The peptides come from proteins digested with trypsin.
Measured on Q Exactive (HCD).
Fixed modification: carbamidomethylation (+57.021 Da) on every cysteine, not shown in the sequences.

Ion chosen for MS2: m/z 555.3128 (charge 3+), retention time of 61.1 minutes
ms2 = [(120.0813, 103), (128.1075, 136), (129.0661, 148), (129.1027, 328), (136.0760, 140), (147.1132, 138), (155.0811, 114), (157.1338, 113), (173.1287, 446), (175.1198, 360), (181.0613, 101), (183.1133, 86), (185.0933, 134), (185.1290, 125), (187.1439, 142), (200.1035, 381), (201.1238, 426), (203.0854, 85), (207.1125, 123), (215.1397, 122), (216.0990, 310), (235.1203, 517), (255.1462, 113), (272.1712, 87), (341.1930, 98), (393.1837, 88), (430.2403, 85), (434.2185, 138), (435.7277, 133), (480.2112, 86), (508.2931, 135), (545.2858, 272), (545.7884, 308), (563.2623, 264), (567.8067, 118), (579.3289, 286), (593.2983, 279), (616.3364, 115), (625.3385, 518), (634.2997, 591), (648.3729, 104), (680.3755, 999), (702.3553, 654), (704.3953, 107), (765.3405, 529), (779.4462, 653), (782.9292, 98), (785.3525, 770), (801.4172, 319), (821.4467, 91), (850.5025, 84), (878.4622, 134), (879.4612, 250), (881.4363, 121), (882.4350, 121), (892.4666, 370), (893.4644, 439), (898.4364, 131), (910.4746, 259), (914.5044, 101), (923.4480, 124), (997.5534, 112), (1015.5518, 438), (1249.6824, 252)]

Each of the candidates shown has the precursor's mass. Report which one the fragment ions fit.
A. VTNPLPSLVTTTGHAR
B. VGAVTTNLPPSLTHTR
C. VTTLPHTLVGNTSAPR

VTTLPHTLVGNTSAPR, option C.

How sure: 0.99
Ions assigned:
  173.1287 a2
  175.1198 y1
  183.1133 b2-H2O
  201.1238 b2
  207.1125 y4-NH3^2
  255.1462 y2-NH3
  272.1712 y2
  430.2403 y4
  567.8067 y11-H2O^2
  616.3364 y12-H2O^2
  625.3385 y12^2
  702.3553 y7
  782.9292 y15^2
  801.4172 y8
  914.5044 y9
  997.5534 y10-H2O
  1015.5518 y10
  1249.6824 y12
Likely interfering peptide: GAAMVTAVAYR [z=2] - b2 129.0661, b3 200.1035, y5 579.3289, y6 680.3755, y7 779.4462